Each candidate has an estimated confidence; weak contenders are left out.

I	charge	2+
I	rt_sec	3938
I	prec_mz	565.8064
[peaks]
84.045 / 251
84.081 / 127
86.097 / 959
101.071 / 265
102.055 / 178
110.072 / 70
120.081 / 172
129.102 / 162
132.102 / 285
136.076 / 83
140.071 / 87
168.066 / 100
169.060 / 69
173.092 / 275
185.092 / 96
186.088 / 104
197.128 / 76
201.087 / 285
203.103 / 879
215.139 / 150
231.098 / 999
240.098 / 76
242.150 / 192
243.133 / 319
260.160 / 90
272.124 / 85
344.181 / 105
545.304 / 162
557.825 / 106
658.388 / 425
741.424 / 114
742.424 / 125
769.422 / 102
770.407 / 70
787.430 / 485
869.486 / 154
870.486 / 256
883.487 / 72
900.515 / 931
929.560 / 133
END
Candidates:
1) TELELREQL, 0.99
Modified residues: none; Chemical formula: C48H83N13O18; Precursor error: +0.3 ppm; Intensity explained: 70%; Backbone bonds with an ion: 6 of 8; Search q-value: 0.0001; Species: Homo sapiens; Measured neutral mass: 1129.598 Da; Residues whose order the peaks leave open: T1-E2, R6-E7
Assignments:
y1: 132.102
y2: 260.160
y4: 545.304
y5: 658.388
y6: 787.430
y7: 900.515
b2: 231.098
b3: 344.181
y2-H2O: 242.150
y2-NH3: 243.133
y6-H2O: 769.422
y6-NH3: 770.407
y7-NH3: 883.487
a2: 203.103
immonium E-H2O: 84.045
immonium L/I: 86.097
immonium Q: 101.071
immonium E: 102.055

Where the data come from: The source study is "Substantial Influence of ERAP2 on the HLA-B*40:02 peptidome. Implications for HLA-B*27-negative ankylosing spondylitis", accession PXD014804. This sample is of Homo sapiens origin. Sample conditions: strain: HMy2.C1R transfected with HLA-B*40:02; material: B lymphoblastoid cells; extract: HLA class I-bound peptides (W6/32 immunoaffinity, acid elution). The samples were not digested with a protease. Fragmentation by HCD; spectra measured on Q Exactive.